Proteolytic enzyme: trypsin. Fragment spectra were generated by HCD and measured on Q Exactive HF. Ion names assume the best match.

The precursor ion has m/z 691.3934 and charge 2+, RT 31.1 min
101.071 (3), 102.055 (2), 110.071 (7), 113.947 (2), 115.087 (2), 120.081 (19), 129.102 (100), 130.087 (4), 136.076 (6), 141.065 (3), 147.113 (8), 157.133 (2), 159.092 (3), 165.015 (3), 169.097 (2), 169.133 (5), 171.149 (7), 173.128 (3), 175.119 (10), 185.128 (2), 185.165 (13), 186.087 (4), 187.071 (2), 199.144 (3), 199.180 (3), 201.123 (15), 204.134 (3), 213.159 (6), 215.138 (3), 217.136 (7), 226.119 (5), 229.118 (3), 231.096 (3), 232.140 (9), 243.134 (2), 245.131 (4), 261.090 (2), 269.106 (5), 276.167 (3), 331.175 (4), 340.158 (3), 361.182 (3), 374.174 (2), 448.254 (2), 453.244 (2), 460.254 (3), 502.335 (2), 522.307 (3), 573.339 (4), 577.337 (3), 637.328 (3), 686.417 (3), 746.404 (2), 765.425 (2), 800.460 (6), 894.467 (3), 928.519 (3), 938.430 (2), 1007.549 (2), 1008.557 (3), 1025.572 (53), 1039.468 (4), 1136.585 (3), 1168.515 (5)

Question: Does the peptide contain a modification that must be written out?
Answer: No, nothing to report.

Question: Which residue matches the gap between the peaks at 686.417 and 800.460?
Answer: Peak-to-peak difference 114.043; matches asparagine (N), residue mass 114.043.

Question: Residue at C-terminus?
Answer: Arginine, i.e. R.

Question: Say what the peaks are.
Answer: 1025.572 = y9, 201.123 = a2, 175.119 = y1, 800.460 = y7, 573.339 = y5, 928.519 = y8, 229.118 = b2, 577.337 = y10++, 340.158 = internal PQN, 361.182 = y3, 460.254 = y4, 686.417 = y6, 101.071 = immonium Q, 453.244 = internal PQNI

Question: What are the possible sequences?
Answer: DIKPQNILVDAR
Assignment confidence: almost certain

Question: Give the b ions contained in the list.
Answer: b2.